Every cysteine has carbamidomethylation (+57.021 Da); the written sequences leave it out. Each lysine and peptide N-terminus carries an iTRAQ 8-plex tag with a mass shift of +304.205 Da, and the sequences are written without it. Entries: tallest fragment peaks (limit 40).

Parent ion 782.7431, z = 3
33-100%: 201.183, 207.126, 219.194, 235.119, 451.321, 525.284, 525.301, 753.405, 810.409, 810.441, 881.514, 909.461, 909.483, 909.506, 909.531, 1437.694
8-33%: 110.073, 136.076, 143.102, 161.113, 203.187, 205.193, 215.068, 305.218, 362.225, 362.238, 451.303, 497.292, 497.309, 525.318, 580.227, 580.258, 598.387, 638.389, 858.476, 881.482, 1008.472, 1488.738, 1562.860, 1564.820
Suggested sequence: GYIDGVPHETDMEFK 99%
Modifications: only the fixed ones
Molecular formula: C91[13C]14H160N24[15N]2O32S
Intensity explained: 44%
Stretches of unproven order: P7-D11
Peak annotations: 451.321 (y(1)); 598.387 (y(2)); 858.476 (y(4)); 1437.694 (y(9)); 362.238 (b(1)); 525.301 (b(2)); 638.389 (b(3)); 753.405 (b(4)); 810.441 (b(5)); 909.506 (b(6)); 1488.738 (b(11)); 810.409 (b(12)^2); 497.309 (a(2)); 881.514 (a(6)); 110.073 (Imm-H); 136.076 (Imm-Y)

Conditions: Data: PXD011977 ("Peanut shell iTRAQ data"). The sample was taken from Arachis hypogaea. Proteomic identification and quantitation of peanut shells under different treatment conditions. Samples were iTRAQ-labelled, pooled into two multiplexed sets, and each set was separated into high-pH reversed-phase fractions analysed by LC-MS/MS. Digestion: trypsin. The instrument in this experiment was TripleTOF 5600.